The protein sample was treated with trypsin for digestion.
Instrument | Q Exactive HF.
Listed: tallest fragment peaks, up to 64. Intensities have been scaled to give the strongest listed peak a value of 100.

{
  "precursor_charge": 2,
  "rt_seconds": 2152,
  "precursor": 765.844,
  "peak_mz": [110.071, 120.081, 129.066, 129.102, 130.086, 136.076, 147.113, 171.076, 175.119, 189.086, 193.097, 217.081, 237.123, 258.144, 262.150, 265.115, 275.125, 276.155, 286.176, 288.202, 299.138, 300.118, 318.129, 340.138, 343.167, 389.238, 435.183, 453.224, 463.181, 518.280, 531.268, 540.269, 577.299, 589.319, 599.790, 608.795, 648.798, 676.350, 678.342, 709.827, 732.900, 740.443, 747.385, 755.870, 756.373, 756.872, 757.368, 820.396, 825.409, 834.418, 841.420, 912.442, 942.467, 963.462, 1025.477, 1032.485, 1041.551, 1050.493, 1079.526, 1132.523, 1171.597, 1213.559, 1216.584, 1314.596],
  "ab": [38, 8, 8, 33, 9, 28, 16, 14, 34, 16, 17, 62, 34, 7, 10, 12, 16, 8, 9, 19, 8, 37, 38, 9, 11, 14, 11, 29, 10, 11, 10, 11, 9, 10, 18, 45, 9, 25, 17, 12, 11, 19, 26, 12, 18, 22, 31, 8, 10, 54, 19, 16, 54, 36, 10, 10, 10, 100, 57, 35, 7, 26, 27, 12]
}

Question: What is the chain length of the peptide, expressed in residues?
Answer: 14 residues long.

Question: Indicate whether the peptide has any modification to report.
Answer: No.

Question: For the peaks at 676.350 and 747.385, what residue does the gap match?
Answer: With a residue mass of 71.037, alanine (A) matches the gap of 71.035.

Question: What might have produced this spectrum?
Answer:
1. TDTYSESASAELEK	confident, 99%

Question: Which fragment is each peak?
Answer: 147.113 (y1), 276.155 (y2), 389.238 (y3), 518.280 (y4), 589.319 (y5), 676.350 (y6), 747.385 (y7), 834.418 (y8), 963.462 (y9), 1050.493 (y10), 1213.559 (y11), 1314.596 (y12), 217.081 (b2), 318.129 (b3), 129.102 (y1-H2O), 130.086 (y1-NH3), 258.144 (y2-H2O), 1032.485 (y10-H2O), 648.798 (y12-H2O++), 300.118 (b3-H2O), 463.181 (b4-H2O), 189.086 (a2), 136.076 (imm. Y)

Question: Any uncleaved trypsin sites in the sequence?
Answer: Missed sites: 0.

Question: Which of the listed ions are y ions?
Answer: y1, y2, y3, y4, y5, y6, y7, y8, y9, y10, y11 and y12.